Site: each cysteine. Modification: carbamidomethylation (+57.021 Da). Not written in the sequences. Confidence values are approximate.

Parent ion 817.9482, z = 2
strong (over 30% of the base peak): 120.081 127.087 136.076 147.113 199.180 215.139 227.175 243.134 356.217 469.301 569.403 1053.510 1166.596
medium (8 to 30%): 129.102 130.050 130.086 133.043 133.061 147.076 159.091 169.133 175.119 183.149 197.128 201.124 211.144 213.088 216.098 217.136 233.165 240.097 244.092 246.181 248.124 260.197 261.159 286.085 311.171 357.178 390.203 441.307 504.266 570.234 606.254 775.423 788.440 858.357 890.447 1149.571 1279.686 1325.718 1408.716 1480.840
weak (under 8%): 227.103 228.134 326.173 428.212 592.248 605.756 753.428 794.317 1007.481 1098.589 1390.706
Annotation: 129.102 y1-H2O; 130.086 y1-NH3; 136.076 imm(Y); 147.113 y1; 199.180 a2; 215.139 internal-IE-CO; 227.175 b2; 243.134 internal-IE; 260.197 y2; 356.217 b3; 441.307 a4; 469.301 b4; 504.266 y4; 775.423 y7; 890.447 y8; 1053.510 y9; 1149.571 y10-NH3; 1166.596 y10; 1279.686 y11; 1390.706 y12-H2O; 1408.716 y12
Likeliest peptide: LIEIIYDSAIDEIK - confident
Share of listed intensity explained: 53%
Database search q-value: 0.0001
Protein: Thioredoxin reductase (GL50803_009827, E2RU27)
Residues: 197-210
Organism: Giardia intestinalis
Neutral mass: 1633.882 Da

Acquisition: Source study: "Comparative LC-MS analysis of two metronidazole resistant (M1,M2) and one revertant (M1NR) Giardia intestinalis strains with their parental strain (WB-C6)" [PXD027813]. Species sampled: Giardia lamblia ATCC 50803. Conditions of this sample: material: trophozoite cells; medium: TYI-S-33; strain: WB-C6; genotype: parental, metronidazole sensitive. The peptides come from proteins digested with trypsin. MS2 spectra: HCD, acquired on Q Exactive Plus.